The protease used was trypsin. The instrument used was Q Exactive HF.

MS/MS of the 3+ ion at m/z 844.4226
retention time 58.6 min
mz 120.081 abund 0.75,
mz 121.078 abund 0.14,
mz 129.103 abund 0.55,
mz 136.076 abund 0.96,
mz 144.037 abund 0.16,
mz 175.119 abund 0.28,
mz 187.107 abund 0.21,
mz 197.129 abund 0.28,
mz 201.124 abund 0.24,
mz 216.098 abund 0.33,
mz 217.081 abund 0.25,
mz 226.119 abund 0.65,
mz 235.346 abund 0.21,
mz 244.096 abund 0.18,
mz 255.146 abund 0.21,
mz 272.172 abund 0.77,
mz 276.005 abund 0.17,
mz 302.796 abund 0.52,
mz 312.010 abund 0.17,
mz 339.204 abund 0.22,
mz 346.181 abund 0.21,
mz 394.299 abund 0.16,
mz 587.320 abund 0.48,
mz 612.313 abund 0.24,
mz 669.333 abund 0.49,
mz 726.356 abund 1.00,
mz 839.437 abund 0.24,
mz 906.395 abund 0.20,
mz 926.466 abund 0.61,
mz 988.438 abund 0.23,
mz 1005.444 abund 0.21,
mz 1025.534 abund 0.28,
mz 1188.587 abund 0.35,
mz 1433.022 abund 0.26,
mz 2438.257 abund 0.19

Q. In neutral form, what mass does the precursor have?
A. Evaluating 3 × (m/z − 1.00728) gives 2530.246 Da.

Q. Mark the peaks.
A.
y1 175.12
y2 272.17
y5 612.31
y6 669.33
y7 726.36
y8 839.44
y9 926.47
y10 1025.53
y11 1188.59
b2 216.10
b9 906.40
y2-NH3 255.15
b10-NH3 988.44
int(VS) 187.11
int(VP) 197.13
int(SL) 201.12
int(PQ) 226.12
int(PQL) 339.20
imm. Y 136.08

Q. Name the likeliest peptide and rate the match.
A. NTGNVAGYEVPQLYVSLGGPNEPR
Match confidence: very high

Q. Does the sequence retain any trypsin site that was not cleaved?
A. None present.

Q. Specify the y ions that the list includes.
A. y1, y2, y5, y6, y7, y8, y9, y10 and y11.

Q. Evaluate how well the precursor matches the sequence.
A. Theoretical m/z 844.4223; mass error +0.3 ppm.